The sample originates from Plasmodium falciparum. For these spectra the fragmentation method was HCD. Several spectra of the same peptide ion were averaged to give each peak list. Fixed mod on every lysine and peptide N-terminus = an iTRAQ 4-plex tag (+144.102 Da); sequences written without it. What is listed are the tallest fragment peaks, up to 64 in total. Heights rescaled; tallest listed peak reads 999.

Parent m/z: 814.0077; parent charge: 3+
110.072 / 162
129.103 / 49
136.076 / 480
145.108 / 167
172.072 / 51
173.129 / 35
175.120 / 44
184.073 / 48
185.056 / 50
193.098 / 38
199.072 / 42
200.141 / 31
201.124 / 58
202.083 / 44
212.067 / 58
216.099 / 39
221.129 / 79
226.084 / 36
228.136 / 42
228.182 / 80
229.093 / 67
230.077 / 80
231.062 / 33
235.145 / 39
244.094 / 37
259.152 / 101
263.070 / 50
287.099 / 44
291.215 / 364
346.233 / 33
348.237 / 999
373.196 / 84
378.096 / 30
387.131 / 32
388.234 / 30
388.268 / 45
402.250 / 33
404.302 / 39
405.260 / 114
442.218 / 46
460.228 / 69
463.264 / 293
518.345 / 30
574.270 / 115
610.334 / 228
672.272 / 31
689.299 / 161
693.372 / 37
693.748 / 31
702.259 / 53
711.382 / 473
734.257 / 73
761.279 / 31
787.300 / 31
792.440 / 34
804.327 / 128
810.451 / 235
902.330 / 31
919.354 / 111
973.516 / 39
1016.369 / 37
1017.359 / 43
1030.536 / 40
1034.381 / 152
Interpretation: NNSNDDDDM[Oxidation]DNGYVTFDGK
Estimated probability: 99%
Alternatives: none close
Elemental formula: C93[13C]6H146N26[15N]2O42S | Calculated monoisotopic mass: 2439.0012 Da | Share of listed intensity explained: 78% | Backbone bonds with an ion: 16 of 18
Peaks accounted for:
- imm(Y), 136.076
- tag ion, 145.108
- internal NG, 172.072
- internal VT-CO, 173.129
- internal NS-H2O, 184.073
- internal VT, 201.124
- internal NS, 202.083
- internal ND, 230.077
- internal DD, 231.062
- b1, 259.152
- internal DM[Oxidation], 263.070
- internal DNG, 287.099
- y1, 291.215
- y2, 348.237
- b2, 373.196
- internal DDM[Oxidation], 378.096
- b3-H2O, 442.218
- b3, 460.228
- y3, 463.264
- b4, 574.270
- y4, 610.334
- b5-NH3, 672.272
- b5, 689.299
- y5-H2O, 693.372
- y5, 711.382
- b6-NH3, 787.300
- y6-H2O, 792.440
- b6, 804.327
- y6, 810.451
- b7-NH3, 902.330
- b7, 919.354
- y7, 973.516
- b8-H2O, 1016.369
- b8-NH3, 1017.359
- y8, 1030.536
- b8, 1034.381